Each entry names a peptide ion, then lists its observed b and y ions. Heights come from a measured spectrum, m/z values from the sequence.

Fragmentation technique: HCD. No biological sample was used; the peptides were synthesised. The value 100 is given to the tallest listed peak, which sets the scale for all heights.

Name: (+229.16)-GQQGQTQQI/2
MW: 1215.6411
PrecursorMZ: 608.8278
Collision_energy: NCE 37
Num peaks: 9
132.102 7 y1
260.160 10 y2
287.192 8 b1
415.250 47 b2
543.309 75 b3
600.330 68 b4
728.389 100 b5
829.437 42 b6
957.495 40 b7

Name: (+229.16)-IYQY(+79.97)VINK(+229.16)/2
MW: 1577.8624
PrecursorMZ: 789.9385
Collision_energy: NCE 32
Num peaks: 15
343.254 100 b1
376.276 33 y1
490.319 44 y2
506.318 42 b2
603.403 29 y3
618.815 4 y7 2+
634.376 25 b3
702.471 20 y4
877.406 18 b4
945.501 17 y5
976.474 21 b5
1073.559 7 y6
1089.558 18 b6
1203.601 12 b7
1236.623 49 y7

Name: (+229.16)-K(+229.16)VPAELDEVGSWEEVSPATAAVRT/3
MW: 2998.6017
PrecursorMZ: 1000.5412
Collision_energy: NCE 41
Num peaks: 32
276.167 3 y2
294.218 8 b1 2+
343.752 14 b2 2+
375.235 2 y3
392.278 1 b3 2+
427.797 12 b4 2+
446.272 4 y4
492.318 37 b5 2+
517.309 6 y5
548.860 10 b6 2+
587.428 34 b1
606.374 100 b7 2+
618.357 4 y6
670.895 54 b8 2+
686.497 23 b2
689.394 4 y7
720.429 10 b9 2+
748.940 11 b10 2+
786.447 22 y8
792.456 3 b11 2+
873.479 21 y9
950.017 1 b13 2+
972.547 12 y10
983.629 8 b5
1096.713 2 b6
1101.590 10 y11
1211.740 9 b7
1230.632 9 y12
1340.783 6 b8
1416.712 3 y13
1503.744 1 y14
1560.765 4 y15

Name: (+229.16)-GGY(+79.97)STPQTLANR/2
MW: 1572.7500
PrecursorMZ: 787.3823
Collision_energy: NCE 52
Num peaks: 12
175.119 100 y1
287.192 41 b1
289.162 18 y2
344.213 56 b2
360.199 19 y3
473.283 17 y4
574.331 10 y5
587.243 51 b3
674.275 34 b4
702.389 4 y6
775.323 32 b5
799.442 17 y7

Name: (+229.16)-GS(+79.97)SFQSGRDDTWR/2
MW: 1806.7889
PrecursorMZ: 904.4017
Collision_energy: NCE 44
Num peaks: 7
175.119 100 y1
287.192 36 b1
361.198 23 y2
462.246 86 y3
577.273 36 y4
634.294 4 y10 2+
692.300 10 y5

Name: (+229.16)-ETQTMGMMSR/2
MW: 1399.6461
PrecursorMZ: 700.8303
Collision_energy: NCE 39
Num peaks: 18
175.119 78 y1
262.151 17 y2
359.213 80 b1
393.191 11 y3
460.260 26 b2
524.232 8 y4
581.253 18 y5
588.319 40 b3
689.367 55 b4
712.294 24 y6
813.342 24 y7
820.407 28 b5
877.429 100 b6
941.400 23 y8
1008.469 52 b7
1042.448 62 y9
1139.510 15 b8
1226.542 19 b9

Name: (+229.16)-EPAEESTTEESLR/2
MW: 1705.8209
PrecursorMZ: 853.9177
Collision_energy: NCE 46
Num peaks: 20
175.119 88 y1
288.203 15 y2
359.213 100 b1
375.235 40 y3
456.266 13 b2
504.278 25 y4
527.303 20 b3
633.320 5 y5
656.345 23 b4
734.368 5 y6
785.388 15 b5
835.416 4 y7
872.420 7 b6
922.448 9 y8
973.468 2 b7
1051.490 5 y9
1180.533 2 y10
1203.558 1 b9
1251.570 2 y11
1348.623 5 y12

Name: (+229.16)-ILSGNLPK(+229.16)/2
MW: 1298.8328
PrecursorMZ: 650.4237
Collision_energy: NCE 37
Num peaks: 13
343.254 48 b1
376.276 10 y1
456.338 24 b2
473.328 100 y2
543.370 12 b3
586.413 10 y3
600.392 7 b4
700.456 4 y4
714.435 42 b5
757.477 12 y5
827.519 32 b6
844.509 23 y6
957.593 25 y7

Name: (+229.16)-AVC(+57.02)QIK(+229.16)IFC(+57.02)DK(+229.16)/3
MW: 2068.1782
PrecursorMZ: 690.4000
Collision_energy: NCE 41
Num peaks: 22
301.207 81 b1
376.276 100 y1
400.276 43 b2
491.303 18 y2
560.306 32 b3
579.857 54 b6 2+
634.875 16 y6 2+
636.399 16 b7 2+
651.333 41 y3
688.365 59 b4
691.418 8 y7 2+
709.933 10 b8 2+
755.447 6 y8 2+
789.949 5 b9 2+
798.402 66 y4
801.449 37 b5
835.462 15 y9 2+
847.462 26 b10 2+
884.996 12 y10 2+
911.486 44 y5
1158.707 5 b6
1268.744 8 y6